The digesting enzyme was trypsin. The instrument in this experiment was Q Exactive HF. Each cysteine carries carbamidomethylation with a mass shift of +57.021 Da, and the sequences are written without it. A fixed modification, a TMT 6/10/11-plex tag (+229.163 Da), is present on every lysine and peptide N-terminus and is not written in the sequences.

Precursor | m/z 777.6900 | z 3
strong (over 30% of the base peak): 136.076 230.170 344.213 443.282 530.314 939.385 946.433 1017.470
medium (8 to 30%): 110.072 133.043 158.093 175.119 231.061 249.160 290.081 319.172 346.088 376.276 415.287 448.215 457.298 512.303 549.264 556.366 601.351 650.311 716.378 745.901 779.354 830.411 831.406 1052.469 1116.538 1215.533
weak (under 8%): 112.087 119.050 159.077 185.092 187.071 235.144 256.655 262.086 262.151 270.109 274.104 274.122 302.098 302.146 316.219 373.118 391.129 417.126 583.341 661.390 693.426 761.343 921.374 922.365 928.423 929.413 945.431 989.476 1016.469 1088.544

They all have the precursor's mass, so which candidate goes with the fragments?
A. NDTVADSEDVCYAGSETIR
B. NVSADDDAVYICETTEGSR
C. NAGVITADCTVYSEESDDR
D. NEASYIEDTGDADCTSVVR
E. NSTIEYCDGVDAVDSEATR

B
b and y ions matched in the spectrum: 2 for A, 19 for B, 2 for C, 2 for D and 2 for E.

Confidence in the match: 90%
Fragment ions: imm R-NH3 112.09, imm C(cam) 133.04, imm Y 136.08, y1-NH3 158.09, int. SA 159.08, y1 175.12, int. AD 187.07, cleaved tag 230.17, int. DD 231.06, int. CE-CO 262.09, y2 262.15, int. SAD 274.10, int. IC 274.12, int. CE 290.08, int. ADD 302.10, y3-NH3 302.15, a1 316.22, y3 319.17, b1 344.21, int. DDD 346.09, int. CET-H2O 373.12, int. CET 391.13, a2 415.29, int. ADDD 417.13, b2 443.28, y4 448.22, b3-H2O 512.30, b3 530.31, y5 549.26, b4-H2O 583.34, b4 601.35, y6 650.31, b5 716.38, y7-H2O 761.34, y7 779.35, b6 831.41, y8-H2O 921.37, y8-NH3 922.37, b7-H2O 928.42, b7-NH3 929.41, y8 939.39, b7 946.43, a8 989.48, b8 1017.47, y9 1052.47, a9 1088.54, b9 1116.54, y10 1215.53